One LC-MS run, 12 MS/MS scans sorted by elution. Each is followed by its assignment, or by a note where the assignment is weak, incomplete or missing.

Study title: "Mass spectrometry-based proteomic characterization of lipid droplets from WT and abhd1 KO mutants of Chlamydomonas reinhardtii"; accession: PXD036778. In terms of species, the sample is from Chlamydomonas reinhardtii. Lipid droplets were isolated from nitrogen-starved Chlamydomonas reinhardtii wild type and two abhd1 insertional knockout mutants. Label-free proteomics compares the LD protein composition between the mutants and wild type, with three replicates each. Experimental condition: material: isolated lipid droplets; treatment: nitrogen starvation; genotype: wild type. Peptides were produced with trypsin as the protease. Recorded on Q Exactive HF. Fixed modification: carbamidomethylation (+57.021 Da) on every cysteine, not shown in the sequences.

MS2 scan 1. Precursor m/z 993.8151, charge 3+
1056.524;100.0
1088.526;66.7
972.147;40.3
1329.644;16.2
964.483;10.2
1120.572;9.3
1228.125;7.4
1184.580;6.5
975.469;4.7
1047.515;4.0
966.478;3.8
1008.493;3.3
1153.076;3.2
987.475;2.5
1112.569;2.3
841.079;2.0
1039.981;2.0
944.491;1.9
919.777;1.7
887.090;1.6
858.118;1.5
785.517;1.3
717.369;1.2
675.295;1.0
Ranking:
1) SAVSDSGAKPSPPRPAYSAGSPTM(+15.99)TSSAAAR selected as M+1 - 60%
2) other - 40%
Interpreted peaks: b(8) (675.30), p-CH4SO 3+ (972.15), b(11) (987.48), y(22)-CH4SO 2+ (1056.52), y(22) 2+ (1088.53)

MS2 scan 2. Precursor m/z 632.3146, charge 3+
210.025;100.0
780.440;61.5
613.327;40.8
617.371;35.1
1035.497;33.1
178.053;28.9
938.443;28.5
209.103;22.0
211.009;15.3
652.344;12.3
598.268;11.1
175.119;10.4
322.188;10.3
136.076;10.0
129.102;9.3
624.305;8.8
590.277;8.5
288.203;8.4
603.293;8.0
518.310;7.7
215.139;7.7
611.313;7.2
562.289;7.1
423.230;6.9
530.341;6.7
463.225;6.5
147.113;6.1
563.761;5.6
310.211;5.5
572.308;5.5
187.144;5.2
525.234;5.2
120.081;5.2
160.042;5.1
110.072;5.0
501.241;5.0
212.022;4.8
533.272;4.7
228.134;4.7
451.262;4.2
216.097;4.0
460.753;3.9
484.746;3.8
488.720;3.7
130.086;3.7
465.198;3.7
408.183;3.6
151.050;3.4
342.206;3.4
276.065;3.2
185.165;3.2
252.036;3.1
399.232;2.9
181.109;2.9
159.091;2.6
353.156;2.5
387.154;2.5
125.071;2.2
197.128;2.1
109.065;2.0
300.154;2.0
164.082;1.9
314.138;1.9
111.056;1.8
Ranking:
1) AHLTLVCDGM(+15.99)YSNLRK selected as M+1 - 80%
2) other - 20%
Interpreted peaks: imm. H (110.07), y(1)-H2O (129.10), y(1)-NH3 (130.09), imm. Y (136.08), y(1) (147.11), a(2) (181.11), b(2) (209.10), b(3) (322.19), b(4) (423.23), b(5)-H2O (518.31), y(4) (530.34), y(5) (617.37), y(6) (780.44)

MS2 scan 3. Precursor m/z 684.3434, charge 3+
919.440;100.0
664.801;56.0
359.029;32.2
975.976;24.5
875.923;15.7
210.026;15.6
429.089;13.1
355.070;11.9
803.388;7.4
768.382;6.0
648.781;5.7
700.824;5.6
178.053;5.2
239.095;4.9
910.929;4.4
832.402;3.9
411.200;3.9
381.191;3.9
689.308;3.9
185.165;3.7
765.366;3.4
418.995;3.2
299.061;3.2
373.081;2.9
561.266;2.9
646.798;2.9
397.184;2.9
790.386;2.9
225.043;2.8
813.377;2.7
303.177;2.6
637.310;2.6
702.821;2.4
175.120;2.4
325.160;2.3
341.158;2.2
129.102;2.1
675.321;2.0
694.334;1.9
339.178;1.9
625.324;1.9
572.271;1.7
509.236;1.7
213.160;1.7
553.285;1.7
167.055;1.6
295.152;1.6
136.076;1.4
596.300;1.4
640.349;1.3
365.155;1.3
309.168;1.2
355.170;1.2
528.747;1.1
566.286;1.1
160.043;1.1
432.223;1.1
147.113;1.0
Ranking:
1) VLSSQNGREYLLEEEQR selected as M+1 - 99%
Interpreted peaks: imm. Y (136.08), y(1) (175.12), a(2) (185.17), b(2) (213.16), y(2) (303.18), y(3) (432.22), y(4) (561.27), y(12) 2+ (768.38), y(6) (803.39), y(13) 2+ (832.40), y(14) 2+ (875.92), y(15)-NH3 2+ (910.93), y(15) 2+ (919.44), y(16) 2+ (975.98)

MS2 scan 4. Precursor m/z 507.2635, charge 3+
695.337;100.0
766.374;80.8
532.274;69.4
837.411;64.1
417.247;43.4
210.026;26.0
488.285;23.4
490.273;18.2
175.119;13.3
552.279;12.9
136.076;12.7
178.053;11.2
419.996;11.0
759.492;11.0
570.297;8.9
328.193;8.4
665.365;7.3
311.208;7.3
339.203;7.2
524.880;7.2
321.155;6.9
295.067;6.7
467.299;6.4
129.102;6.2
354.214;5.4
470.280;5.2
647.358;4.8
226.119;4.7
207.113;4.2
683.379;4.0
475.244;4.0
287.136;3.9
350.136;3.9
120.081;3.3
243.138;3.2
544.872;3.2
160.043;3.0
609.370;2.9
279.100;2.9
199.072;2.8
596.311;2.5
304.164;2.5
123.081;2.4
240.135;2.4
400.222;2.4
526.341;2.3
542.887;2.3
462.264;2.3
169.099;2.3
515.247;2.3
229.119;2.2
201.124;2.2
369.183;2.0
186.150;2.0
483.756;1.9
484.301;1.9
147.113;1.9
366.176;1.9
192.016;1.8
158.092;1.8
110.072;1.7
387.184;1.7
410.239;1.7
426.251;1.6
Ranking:
1) (+42.01)-SSKPAGIAAYDLER - 80%
2) other - 20%
Interpreted peaks: imm. Y (136.08), y(1)-NH3 (158.09), PA internal (169.10), y(1) (175.12), b(2)-H2O (199.07), DL-CO internal (201.12), PAG internal (226.12), DL internal (229.12), YD internal (279.10), y(2)-NH3 (287.14), y(2) (304.16), PAGI internal (339.20), AYD internal (350.14), KPAG internal (354.21), y(3)-NH3 (400.22), PAGIA internal (410.24), y(3) (417.25), y(4)-NH3 (515.25), y(4) (532.27), b(11) 2+ (552.28), b(7)-H2O (665.37), b(7) (683.38), y(5) (695.34), y(6) (766.37), y(7) (837.41)

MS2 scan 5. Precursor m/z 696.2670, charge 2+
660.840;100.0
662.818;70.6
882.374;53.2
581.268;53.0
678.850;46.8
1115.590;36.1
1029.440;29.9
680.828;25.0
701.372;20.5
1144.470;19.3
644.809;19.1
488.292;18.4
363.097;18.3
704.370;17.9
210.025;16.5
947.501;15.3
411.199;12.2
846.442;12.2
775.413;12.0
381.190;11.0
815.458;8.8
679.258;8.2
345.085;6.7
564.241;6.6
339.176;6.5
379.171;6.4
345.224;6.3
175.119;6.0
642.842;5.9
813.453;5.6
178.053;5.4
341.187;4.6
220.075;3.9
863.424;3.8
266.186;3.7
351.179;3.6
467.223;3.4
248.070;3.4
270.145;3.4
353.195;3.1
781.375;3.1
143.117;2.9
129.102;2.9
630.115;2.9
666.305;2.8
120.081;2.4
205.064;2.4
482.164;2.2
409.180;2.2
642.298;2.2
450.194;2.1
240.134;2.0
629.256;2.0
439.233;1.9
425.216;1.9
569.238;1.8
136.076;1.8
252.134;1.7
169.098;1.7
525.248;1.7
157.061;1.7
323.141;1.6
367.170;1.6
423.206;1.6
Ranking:
1) CSDFWN(+0.98)NYER - 99%
Interpreted peaks: imm. F (120.08), imm. Y (136.08), y(1) (175.12), a(2) (220.08), b(2) (248.07), b(3)-H2O (345.09), b(3) (363.10), y(3)-NH3 (450.19), y(3) (467.22), y(4)-NH3 (564.24), y(4) (581.27), y(6) (882.37), y(7) (1029.44), y(8) (1144.47)

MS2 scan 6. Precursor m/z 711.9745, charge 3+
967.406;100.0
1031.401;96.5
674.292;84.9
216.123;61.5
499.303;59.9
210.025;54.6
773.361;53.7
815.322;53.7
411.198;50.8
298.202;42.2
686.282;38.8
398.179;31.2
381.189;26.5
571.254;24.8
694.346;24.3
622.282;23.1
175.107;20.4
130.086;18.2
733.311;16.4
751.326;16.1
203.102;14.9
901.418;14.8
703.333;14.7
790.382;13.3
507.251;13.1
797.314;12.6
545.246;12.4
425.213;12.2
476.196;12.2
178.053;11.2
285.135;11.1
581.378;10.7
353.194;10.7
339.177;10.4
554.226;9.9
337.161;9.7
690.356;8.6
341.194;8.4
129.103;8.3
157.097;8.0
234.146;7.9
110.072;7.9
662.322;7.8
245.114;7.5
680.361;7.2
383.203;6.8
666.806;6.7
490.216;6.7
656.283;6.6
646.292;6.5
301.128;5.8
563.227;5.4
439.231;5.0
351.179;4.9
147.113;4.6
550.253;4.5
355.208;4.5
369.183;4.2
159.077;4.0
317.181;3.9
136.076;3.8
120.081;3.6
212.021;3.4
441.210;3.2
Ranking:
1) TTPYHFEVQSEEDW(+3.99)M(+15.99)SK - 40%
2) other - 60%
Interpreted peaks: imm. H (110.07), imm. F (120.08), y(1)-H2O (129.10), y(1)-NH3 (130.09), imm. Y (136.08), y(1) (147.11), a(2) (175.11), b(2) (203.10), y(2) (234.15), y(3)-CH4SO (317.18), PYH internal (398.18), y(4)-NH3 (554.23), y(4) (571.25), y(5)-CH4SO (622.28), PYHFE internal (674.29), y(5) (686.28), y(6)-CH4SO (751.33), PYHFEV internal (773.36), y(6)-H2O (797.31), y(6) (815.32), y(8)-CH4SO (967.41), y(8) (1031.40)

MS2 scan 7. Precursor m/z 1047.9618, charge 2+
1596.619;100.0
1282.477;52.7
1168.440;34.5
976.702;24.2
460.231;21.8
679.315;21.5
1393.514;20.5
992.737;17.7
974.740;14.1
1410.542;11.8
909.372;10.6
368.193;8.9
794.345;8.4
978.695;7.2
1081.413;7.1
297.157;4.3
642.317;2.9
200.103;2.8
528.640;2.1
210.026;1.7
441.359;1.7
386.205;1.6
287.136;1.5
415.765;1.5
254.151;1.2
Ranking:
1) GAAISVWQNSGDDDSNW(+15.99)TR - 70%
2) other - 30%
Interpreted peaks: b(3) (200.10), y(3)-H2O (460.23), y(5) (679.32), y(6) (794.35), y(7) (909.37), y(9) (1081.41), y(10) (1168.44), y(11) (1282.48), y(12)-NH3 (1393.51), y(12) (1410.54), y(13) (1596.62)

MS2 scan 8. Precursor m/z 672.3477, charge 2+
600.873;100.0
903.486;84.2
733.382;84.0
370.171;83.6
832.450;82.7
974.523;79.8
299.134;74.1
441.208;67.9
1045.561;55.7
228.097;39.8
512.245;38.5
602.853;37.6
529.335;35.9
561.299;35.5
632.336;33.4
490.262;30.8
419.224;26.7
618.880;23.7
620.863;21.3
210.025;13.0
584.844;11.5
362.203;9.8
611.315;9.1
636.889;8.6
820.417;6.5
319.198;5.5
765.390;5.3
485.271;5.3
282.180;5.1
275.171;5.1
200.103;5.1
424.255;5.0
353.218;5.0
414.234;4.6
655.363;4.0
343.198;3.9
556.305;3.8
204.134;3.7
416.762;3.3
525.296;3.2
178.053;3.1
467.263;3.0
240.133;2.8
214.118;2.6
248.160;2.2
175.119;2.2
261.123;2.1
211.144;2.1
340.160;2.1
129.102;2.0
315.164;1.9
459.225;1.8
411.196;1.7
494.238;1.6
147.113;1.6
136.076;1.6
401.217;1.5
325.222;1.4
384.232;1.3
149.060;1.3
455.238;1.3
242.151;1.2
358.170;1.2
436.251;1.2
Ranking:
1) (+27.99)-GAAAAAAVTAAAGSAGK - 90%
Interpreted peaks: y(1)-H2O (129.10), y(1) (147.11), a(3) (200.10), y(2) (204.13), AAA internal (214.12), b(3) (228.10), AAV internal (242.15), y(3) (275.17), b(4) (299.13), TAAA internal (315.16), AAVT internal (343.20), y(4) (362.20), b(5) (370.17), y(5)-H2O (401.22), y(5) (419.22), b(6) (441.21), y(6) (490.26), b(7)-H2O (494.24), b(7) (512.25), y(7) (561.30), b(8) (611.32), y(8) (632.34), y(9) (733.38), b(10)-H2O (765.39), y(10) (832.45), y(11) (903.49), y(12) (974.52), y(13) (1045.56)

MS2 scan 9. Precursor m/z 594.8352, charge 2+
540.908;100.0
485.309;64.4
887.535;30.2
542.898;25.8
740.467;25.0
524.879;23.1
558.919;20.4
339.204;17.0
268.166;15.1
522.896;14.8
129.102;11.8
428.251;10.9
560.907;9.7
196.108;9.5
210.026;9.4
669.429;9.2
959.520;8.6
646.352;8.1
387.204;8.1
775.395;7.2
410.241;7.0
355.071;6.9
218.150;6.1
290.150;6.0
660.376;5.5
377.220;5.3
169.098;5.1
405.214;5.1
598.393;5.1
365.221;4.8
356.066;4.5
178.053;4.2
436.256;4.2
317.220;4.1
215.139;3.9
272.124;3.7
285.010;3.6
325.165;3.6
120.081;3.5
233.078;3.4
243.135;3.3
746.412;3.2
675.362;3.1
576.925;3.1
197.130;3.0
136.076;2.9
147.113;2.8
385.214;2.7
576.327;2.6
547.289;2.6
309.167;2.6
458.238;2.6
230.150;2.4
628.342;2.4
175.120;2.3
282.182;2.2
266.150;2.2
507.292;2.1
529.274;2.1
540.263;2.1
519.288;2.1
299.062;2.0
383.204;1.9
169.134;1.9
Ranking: none found

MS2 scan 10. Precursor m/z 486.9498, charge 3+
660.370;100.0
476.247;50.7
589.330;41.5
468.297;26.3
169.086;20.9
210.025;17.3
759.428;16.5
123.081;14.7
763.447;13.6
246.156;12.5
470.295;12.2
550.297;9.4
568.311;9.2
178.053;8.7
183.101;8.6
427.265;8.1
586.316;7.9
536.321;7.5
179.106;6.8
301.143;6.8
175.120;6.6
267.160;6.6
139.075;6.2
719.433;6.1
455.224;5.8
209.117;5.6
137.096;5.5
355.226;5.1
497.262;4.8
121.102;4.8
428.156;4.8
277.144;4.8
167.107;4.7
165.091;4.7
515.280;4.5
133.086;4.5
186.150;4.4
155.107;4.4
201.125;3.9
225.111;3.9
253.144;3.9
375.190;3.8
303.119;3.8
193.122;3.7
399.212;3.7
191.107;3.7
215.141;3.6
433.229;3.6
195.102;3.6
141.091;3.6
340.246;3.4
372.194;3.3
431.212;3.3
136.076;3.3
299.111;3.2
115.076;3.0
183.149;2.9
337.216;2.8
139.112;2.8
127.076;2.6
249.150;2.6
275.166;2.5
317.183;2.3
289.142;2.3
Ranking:
1) LTTGAAALVAITEAR selected as M+1 - 99%
Interpreted peaks: y(1) (175.12), b(2) (215.14), y(2) (246.16), y(4) (476.25), b(6) (515.28), b(7)-H2O (568.31), b(7) (586.32), y(5) (589.33), y(6) (660.37), y(7) (759.43)

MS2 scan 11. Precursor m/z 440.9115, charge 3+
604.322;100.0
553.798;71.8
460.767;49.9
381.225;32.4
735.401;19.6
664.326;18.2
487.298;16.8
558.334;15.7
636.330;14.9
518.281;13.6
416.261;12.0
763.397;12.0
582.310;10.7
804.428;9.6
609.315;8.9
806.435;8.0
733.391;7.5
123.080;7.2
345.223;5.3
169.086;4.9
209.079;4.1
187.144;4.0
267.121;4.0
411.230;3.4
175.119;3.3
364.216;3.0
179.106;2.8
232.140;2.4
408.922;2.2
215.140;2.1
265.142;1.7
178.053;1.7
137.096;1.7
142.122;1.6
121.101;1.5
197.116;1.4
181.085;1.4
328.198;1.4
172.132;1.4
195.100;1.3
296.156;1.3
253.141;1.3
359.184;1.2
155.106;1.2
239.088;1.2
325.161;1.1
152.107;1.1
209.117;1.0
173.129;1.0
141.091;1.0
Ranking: unassigned

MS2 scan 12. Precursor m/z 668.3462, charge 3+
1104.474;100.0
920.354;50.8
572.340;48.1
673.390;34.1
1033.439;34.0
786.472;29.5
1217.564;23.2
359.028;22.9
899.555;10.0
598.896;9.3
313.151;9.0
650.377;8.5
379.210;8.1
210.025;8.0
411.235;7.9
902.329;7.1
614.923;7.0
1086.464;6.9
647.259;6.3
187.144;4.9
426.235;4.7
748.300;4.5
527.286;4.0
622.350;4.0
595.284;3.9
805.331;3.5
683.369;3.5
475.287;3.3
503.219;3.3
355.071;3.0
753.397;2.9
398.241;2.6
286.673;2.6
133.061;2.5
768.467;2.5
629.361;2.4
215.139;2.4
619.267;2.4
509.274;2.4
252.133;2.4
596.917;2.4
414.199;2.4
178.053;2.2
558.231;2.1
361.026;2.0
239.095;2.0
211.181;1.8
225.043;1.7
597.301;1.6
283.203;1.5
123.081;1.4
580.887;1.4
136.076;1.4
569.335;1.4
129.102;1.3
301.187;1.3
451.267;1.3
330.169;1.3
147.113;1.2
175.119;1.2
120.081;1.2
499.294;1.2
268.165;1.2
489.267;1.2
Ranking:
1) DGW(+3.99)FHTGDIAILTPSGAIK - 85%
2) other - 15%
Interpreted peaks: imm. F (120.08), y(1)-H2O (129.10), y(1) (147.11), LT-CO internal (187.14), LT internal (215.14), y(6) 2+ (286.67), PSGA internal (313.15), PSGAI internal (426.24), y(5) (475.29), y(6) (572.34), b(5) (647.26), y(7) (673.39), b(6) (748.30), y(8)-H2O (768.47), y(8) (786.47), b(7) (805.33), y(9) (899.56), b(8) (920.35), b(9) (1033.44), b(10)-H2O (1086.46), b(10) (1104.47), b(11) (1217.56)